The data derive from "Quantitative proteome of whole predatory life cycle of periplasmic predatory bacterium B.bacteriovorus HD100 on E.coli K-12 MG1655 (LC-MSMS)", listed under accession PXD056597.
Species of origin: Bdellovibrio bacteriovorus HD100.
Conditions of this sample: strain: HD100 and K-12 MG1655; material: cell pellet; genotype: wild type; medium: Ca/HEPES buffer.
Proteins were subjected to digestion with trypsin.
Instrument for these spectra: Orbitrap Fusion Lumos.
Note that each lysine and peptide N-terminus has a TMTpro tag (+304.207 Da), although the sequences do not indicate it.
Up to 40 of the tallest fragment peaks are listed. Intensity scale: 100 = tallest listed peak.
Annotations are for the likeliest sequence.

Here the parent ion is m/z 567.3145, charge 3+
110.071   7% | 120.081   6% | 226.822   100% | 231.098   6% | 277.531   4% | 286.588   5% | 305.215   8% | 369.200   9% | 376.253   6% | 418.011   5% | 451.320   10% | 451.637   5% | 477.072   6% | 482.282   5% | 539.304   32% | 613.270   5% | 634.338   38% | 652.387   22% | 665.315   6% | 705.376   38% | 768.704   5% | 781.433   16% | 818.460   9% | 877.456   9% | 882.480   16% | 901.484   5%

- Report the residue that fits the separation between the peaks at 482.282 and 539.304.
  Spacing 57.022 -> glycine (G), residue mass 57.021.

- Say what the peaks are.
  [(369.200, "y3 +GHR"), (482.282, "y4 +L"), (539.304, "y5 +G"), (652.387, "y6 +L"), (781.433, "y7 +E"), (882.480, "y8 +T"), (376.253, "b1 +A"), (634.338, "b3 +EE"), (705.376, "b4 +A"), (818.460, "b5 +L"), (231.098, "int TE"), (110.071, "imm. H"), (305.215, "whole tag")]

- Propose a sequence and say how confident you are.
  1. AEEALTELGLGHR: high, 99%

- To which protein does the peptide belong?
  ABC-type transporter, ATP-binding protein (Bd0341, Q6MQW2), residues 121 to 133.

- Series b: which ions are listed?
  b1, b3, b4 and b5.